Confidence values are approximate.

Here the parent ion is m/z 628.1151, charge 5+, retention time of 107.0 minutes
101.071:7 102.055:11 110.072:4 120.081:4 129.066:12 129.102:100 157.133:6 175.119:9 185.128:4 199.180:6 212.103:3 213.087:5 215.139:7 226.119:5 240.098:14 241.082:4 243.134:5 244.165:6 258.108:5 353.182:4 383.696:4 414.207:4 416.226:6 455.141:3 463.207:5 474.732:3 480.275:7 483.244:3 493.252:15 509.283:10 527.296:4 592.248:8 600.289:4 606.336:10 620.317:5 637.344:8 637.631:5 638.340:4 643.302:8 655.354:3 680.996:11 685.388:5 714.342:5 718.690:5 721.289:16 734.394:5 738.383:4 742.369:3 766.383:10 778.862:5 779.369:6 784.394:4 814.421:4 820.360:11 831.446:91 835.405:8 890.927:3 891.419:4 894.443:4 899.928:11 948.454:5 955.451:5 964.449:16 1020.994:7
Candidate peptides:
1) EQLRQEQALLEEIERHGEKVEEC[+57.0215]QR (prob. 0.99)
Molecular formula: C129H214N42O47S; Mass error: +0.8 ppm; Matched intensity: 48%; Taxon: Homo sapiens; Observed mass: 3135.539 Da; Order taken from the database: E1-Q2, L3-R4, R15-E18, C23-Q24
Fragment matches: 721.289: y5; 964.449: y15^2; 240.098: b2-H2O; 899.928: y14^2; 102.055: a1; 820.360: y6; 680.996: y16^3; 766.383: b6-H2O; 509.283: b4-H2O; 175.119: y1; 643.302: y15^3; 835.405: y13^2; 637.344: b5-H2O; 592.248: y4; 1020.994: y16^2; 101.071: immonium Q; 215.139: int(LE-CO); 779.369: y12^2 iso1; 157.133: int(AL-CO); 243.134: int(LE); 948.454: y7; 463.207: y3; 778.862: y12^2; 718.690: y17^3; 258.108: b2; 714.342: y11^2; 955.451: y15-H2O^2; 241.082: b2-NH3; 353.182: b3-H2O; 894.443: b7-H2O; 414.207: int(RQE); 185.128: int(AL); 784.394: b6; 383.696: b6-H2O^2; 527.296: b4; 110.072: immonium H; 891.419: y14-NH3^2; 600.289: y14^3; 483.244: b8-H2O^2; 655.354: b5; 742.369: y18^3; 474.732: y7^2; 890.927: y14-H2O^2

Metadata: The sample derives from Homo sapiens. Protease: trypsin. Method used for fragmentation: HCD.